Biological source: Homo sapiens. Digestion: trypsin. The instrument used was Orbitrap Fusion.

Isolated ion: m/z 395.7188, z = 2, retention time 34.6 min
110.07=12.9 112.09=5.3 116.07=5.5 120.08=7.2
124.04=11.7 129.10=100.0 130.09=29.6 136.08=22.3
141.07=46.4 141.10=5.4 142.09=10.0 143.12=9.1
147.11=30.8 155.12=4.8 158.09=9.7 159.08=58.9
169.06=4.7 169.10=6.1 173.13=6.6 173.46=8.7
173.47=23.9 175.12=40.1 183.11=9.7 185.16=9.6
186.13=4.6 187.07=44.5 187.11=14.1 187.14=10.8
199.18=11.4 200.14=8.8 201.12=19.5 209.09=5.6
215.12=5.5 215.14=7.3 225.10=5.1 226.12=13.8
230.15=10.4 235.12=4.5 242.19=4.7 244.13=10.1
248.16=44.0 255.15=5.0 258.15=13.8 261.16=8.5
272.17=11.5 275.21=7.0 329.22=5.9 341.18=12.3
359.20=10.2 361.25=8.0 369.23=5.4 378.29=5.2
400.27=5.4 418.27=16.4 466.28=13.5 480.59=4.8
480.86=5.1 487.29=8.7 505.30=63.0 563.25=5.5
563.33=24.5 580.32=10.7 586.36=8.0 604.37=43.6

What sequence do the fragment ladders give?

In neutral form, the 2+ precursor at m/z 395.7188 has a mass of 789.423 Da.

Starting from water plus a proton (19.018), the y series reads from the C-terminus:
y1 147.11: +128.09 = K
y2 248.16: +101.05 = T
y3 361.25: +113.09 = L/I
y4 418.27: +57.02 = G
y5 505.30: +87.03 = S
y6 604.37: +99.07 = V
From the final y ion to the full peptide (MH+): 186.06 = a mass that would fit W, or A + D, or E + G

Combined: <gap 186.06>VSGLTK. These steps give only the mass of each gap. L = Leu or Ile.

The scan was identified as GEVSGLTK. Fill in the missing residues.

GE accounts for the 186.06 gap (calc. 186.064).
Calculated mass 789.423 Da; observed 789.423 Da.

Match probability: 99%
Peak identities:
mz,ion
147.11,y1
248.16,y2
361.25,y3
418.27,y4
505.30,y5
604.37,y6
187.07,b2
129.10,y1-H2O
130.09,y1-NH3
230.15,y2-H2O
201.12,y4-NH3++
487.29,y5-H2O
586.36,y6-H2O
169.06,b2-H2O
159.08,a2
258.15,a3
169.10,int. VS-H2O
187.11,int. VS
187.14,int. LT-CO
215.14,int. LT
226.12,int. VSG-H2O
244.13,int. VSG